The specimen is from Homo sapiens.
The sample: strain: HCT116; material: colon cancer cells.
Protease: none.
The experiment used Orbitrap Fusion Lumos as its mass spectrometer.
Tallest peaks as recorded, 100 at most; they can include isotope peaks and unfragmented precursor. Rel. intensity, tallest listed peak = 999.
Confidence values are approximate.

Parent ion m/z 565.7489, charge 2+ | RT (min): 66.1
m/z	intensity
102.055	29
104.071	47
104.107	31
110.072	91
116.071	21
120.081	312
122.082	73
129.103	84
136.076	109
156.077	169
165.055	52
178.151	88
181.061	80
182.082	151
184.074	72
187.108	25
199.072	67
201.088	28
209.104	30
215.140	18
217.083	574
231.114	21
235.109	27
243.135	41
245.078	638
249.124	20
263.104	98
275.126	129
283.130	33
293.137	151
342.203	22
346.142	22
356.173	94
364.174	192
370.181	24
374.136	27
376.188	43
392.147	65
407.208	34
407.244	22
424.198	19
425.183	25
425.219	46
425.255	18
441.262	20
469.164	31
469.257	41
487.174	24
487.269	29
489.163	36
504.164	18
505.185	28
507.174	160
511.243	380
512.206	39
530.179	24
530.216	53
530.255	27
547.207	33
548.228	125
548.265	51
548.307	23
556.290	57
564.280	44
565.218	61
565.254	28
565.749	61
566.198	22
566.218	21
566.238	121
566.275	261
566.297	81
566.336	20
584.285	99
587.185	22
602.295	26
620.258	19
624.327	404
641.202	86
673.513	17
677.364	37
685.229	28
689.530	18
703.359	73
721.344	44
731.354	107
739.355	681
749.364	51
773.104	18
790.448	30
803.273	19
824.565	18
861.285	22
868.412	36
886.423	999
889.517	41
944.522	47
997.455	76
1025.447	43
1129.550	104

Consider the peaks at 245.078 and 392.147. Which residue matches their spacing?
The residue matching the gap of 147.069 is phenylalanine (F), residue mass 147.068.

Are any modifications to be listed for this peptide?
No modification to report.

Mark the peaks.
886.423 [y7]; 739.355 [y6]; 245.078 [b2]; 217.083 [a2]; 624.327 [y5]; 511.243 [y4]; 120.081 [imm F]; 364.174 [y3]; 156.077 [y1]; 507.174 [b4]; 293.137 [y2]; 275.126 [y2-H2O]; 263.104 [int. FD]; 356.173 [int. FAH]; 110.072 [imm H]; 997.455 [y8-H2O]; 392.147 [b3]; 565.749 [precursor 2+]; 721.344 [y6-H2O]; 376.188 [int. FDL]; 469.257 [int. LFAH]; 868.412 [y7-H2O]; 489.163 [b4-H2O]; 209.104 [int. AH]; 102.055 [imm E]; 235.109 [int. FD-CO]; 374.136 [b3-H2O]; 370.181 [y6 2+]; 620.258 [b5]

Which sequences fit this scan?
* DEFDLFAHH, probability 99%